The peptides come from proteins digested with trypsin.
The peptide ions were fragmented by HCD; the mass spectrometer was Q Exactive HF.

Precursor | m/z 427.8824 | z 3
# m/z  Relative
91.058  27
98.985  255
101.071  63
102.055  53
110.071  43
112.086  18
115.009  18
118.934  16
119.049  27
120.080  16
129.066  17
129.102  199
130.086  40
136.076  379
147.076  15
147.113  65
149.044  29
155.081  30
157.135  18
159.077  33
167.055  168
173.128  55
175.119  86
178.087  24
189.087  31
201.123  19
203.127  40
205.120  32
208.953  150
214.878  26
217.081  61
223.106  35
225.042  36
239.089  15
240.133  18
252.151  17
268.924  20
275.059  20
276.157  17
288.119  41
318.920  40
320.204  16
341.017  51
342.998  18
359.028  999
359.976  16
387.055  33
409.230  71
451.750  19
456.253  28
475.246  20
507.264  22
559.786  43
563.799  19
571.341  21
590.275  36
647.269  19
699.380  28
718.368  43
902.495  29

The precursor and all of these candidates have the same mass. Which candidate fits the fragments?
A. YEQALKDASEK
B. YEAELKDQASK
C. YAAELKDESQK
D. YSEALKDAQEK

Chosen: D (YSEALKDAQEK).

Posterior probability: 0.99
Identified fragments:
101.071	immonium Q
102.055	immonium E
129.102	y1-H2O
130.086	y1-NH3
136.076	immonium Y
147.113	y1
223.106	a2
276.157	y2
451.750	y8++
475.246	y4
507.264	y9-H2O++
559.786	y10++
590.275	y5
718.368	y6
902.495	y8